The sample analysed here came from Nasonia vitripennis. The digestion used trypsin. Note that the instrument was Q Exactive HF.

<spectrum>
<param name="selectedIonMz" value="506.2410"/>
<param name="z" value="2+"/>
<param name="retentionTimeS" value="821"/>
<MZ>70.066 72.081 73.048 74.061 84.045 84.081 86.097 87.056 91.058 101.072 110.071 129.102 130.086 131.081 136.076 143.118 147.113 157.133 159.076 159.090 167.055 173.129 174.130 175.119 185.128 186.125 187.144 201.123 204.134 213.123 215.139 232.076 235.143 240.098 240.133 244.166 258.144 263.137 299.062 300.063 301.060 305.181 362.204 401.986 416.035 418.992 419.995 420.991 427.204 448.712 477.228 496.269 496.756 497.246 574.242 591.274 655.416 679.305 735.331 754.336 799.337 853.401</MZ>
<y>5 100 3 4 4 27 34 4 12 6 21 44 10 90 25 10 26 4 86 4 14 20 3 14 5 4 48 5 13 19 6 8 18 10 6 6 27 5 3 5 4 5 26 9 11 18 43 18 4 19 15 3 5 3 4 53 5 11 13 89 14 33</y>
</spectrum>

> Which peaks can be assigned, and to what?
ion	m/z
y1	147.113
y2	204.134
y3	305.181
y4	362.204
y5	477.228
y6	591.274
y7	754.336
y8	853.401
y8++	427.204
b2	159.076
b3	258.144
y1-H2O	129.102
y1-NH3	130.086
y2-H2O	186.125
y6-NH3	574.242
b3-H2O	240.133
a2	131.081
internal VY-CO	235.143
internal VY	263.137
V immonium	72.081
T immonium	74.061
K-NH3 immonium	84.081
N immonium	87.056
Y immonium	136.076

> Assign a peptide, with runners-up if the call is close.
SAVYNDGTGK (prob. 99%)

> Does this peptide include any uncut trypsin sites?
No missed cleavages.

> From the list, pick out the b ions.
b2 and b3.